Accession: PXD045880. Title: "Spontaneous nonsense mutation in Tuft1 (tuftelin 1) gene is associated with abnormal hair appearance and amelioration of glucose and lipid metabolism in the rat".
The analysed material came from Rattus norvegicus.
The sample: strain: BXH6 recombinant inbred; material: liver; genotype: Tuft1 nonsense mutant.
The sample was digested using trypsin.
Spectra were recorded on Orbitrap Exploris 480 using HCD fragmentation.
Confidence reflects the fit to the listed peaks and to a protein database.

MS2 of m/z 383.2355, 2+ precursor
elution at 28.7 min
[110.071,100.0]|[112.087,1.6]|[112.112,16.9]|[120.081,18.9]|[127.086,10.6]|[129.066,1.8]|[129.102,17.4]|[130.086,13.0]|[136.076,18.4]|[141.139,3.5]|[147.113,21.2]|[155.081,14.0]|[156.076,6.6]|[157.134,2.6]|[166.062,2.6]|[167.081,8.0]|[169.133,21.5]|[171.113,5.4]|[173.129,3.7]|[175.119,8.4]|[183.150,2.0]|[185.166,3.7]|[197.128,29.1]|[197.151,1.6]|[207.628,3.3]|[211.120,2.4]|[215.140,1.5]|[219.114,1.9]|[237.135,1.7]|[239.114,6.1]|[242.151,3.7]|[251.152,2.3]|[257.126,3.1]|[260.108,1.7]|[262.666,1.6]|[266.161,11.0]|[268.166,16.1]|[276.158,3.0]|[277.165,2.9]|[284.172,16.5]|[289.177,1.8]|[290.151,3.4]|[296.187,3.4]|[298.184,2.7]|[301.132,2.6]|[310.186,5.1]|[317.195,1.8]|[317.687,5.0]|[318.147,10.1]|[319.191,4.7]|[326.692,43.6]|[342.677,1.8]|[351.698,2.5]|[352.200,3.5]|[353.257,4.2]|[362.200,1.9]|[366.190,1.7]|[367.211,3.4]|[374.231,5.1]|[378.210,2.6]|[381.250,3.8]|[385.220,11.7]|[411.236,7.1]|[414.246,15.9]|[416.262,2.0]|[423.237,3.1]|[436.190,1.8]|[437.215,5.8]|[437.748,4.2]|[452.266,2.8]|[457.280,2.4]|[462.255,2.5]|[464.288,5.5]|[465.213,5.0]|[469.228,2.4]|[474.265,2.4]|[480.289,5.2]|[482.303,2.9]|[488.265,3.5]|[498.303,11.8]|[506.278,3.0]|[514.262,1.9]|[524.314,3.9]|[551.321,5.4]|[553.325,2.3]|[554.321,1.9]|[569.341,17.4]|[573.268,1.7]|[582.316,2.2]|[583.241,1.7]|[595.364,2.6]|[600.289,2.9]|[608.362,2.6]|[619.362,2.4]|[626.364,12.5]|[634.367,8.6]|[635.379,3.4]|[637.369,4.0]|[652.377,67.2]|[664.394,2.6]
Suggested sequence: IPGTLHK
Confidence in the match: low, 50%
Other possibilities: IPGLTHK - very low, 15%; something else - very low, 35%
The peaks leave doubt about the order of one residue pair.
Matched peaks for the leading candidate: 110.071 = imm(H), 127.086 = internal PG-CO, 129.102 = y1-H2O, 130.086 = y1-NH3, 147.113 = y1, 155.081 = internal PG, 183.150 = a2, 197.128 = internal TL-H2O, 215.140 = internal TL, 251.152 = internal LH, 266.161 = y2-H2O, 268.166 = b3, 284.172 = y2, 310.186 = b6(2+), 317.687 = y6-H2O(2+), 326.692 = y6(2+), 352.200 = internal TLH, 374.231 = precursor-H2O(2+), 464.288 = b5-H2O, 480.289 = y4-H2O, 482.303 = b5, 498.303 = y4, 619.362 = b6, 634.367 = y6-H2O, 652.377 = y6